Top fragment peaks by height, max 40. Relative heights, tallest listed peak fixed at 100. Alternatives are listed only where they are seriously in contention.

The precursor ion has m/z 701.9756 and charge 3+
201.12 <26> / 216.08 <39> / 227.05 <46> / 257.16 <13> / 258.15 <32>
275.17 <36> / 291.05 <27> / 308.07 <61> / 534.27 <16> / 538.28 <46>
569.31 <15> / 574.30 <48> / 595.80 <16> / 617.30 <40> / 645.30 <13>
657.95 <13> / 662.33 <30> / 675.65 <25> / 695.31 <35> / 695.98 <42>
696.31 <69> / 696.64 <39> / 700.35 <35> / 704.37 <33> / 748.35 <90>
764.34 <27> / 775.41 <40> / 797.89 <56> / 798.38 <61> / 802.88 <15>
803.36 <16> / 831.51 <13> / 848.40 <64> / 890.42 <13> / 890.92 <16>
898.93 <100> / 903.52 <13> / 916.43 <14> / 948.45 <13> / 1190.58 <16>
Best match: C(+57.02)M(+15.99)TTVSW(+31.99)DGDKLQC(+57.02)VQK
ID confidence: probable
Chemical formula: C85H138N24O32S3
Error: -1.0 ppm
Bond coverage: 11 of 16
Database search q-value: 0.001
Source protein: Retinol-binding protein 1 (RBP1, P09455)
Location: 83-99
Ions assigned:
201.12 <26> [internal TV] / 216.08 <39> [n/a] / 227.05 <46> [n/a] / 257.16 <13> [y2-H2O] / 258.15 <32> [y2-NH3]
275.17 <36> [y2] / 291.05 <27> [n/a] / 308.07 <61> [b2] / 534.27 <16> [y4] / 538.28 <46> [y9²⁺]
569.31 <15> [n/a] / 574.30 <48> [n/a] / 595.80 <16> [y10²⁺] / 617.30 <40> [n/a] / 645.30 <13> [y5-NH3]
657.95 <13> [n/a] / 662.33 <30> [y5] / 675.65 <25> [n/a] / 695.31 <35> [n/a] / 695.98 <42> [prec-H2O³⁺]
696.31 <69> [prec-NH3³⁺] / 696.64 <39> [n/a] / 700.35 <35> [n/a] / 704.37 <33> [n/a] / 748.35 <90> [y12²⁺]
764.34 <27> [n/a] / 775.41 <40> [y6] / 797.89 <56> [y13²⁺] / 798.38 <61> [y13²⁺+i] / 802.88 <15> [n/a]
803.36 <16> [n/a] / 831.51 <13> [n/a] / 848.40 <64> [y14²⁺] / 890.42 <13> [y15-NH3²⁺] / 890.92 <16> [y15-NH3²⁺+i]
898.93 <100> [y15²⁺] / 903.52 <13> [y7] / 916.43 <14> [n/a] / 948.45 <13> [n/a] / 1190.58 <16> [y10]

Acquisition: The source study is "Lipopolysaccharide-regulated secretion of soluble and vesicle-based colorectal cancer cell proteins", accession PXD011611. Sample organism: Homo sapiens. Sample details: health: colorectal cancer. The digesting enzyme was trypsin. How were the spectra acquired? On Q Exactive, using HCD.